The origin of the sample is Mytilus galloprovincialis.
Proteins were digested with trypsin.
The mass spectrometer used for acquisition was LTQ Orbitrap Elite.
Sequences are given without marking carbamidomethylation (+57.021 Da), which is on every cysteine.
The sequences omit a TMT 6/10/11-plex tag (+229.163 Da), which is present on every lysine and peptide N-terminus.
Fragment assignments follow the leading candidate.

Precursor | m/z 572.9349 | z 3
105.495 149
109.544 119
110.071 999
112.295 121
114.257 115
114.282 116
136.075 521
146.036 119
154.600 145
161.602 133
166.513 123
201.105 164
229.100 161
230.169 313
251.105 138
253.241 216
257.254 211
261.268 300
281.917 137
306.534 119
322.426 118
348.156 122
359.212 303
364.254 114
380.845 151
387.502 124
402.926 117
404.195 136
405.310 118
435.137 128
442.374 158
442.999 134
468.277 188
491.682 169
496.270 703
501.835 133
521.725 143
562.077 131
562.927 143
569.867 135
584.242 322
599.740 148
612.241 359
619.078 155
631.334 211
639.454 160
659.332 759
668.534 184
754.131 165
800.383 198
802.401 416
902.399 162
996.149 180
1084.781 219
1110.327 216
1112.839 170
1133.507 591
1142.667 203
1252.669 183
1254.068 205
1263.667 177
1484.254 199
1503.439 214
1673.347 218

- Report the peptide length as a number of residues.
  12 residues in total.

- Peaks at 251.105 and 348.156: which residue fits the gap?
  The interval measures 97.051 and matches proline (P), residue mass 97.053.

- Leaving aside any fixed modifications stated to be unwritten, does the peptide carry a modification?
  No.

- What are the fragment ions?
  251.105 -> y2, 348.156 -> y3, 359.212 -> b1, 496.270 -> b2, 659.332 -> b3, 1133.507 -> b7, 468.277 -> a2, 631.334 -> a3, 612.241 -> int(PFDDH), 110.071 -> Imm-H, 136.075 -> Imm-Y, 230.169 -> cleaved tag

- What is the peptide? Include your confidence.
  EHYPFDDHVPMT (98%)

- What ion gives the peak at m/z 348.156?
  The ion at m/z 348.156 is y3, corresponding to the last 3 residues (PMT), charge 1+.

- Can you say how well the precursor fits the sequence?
  With a calculated m/z of 572.9345, the error comes to +0.7 ppm.

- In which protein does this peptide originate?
  2-oxoisovalerate dehydrogenase subunit alpha (MGAL_10B037925, A0A8B6FVV4), residues 418 to 429.